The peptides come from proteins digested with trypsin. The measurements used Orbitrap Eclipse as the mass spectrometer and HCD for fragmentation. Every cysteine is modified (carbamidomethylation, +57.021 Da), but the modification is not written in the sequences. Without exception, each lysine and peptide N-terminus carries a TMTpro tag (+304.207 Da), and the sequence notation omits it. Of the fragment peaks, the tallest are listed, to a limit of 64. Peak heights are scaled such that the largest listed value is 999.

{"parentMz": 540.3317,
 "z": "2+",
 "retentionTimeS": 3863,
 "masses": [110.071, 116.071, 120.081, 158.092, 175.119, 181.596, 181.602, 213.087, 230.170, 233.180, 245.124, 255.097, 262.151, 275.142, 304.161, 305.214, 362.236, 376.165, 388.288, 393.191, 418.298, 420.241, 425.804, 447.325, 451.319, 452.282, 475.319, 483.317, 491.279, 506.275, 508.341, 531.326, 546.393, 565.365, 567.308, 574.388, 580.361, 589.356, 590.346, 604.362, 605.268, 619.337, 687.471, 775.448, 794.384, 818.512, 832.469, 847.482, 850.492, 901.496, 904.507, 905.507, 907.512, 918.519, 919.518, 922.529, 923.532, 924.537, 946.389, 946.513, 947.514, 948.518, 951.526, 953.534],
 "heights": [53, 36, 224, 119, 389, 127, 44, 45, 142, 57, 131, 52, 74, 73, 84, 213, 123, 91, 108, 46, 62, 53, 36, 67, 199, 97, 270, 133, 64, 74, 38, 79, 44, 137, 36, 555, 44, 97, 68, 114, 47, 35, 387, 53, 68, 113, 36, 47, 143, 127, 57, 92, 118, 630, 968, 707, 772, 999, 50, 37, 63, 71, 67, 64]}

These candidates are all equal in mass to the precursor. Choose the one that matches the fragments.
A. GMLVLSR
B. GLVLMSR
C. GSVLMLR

GLVLMSR, option B. b and y ion matches: 4 for A, 9 for B and 2 for C.

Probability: 99%
Peak assignments: 158.092 (y1-NH3+), 175.119 (y1+), 245.124 (y2-NH3+), 262.151 (y2+), 305.214 (intact tag), 362.236 (b1+), 376.165 (y3-NH3+), 393.191 (y3+), 447.325 (a2+), 475.319 (b2+), 506.275 (y4+), 531.326 (precursor-H2O++), 546.393 (a3+), 574.388 (b3+), 687.471 (b4+), 818.512 (b5+)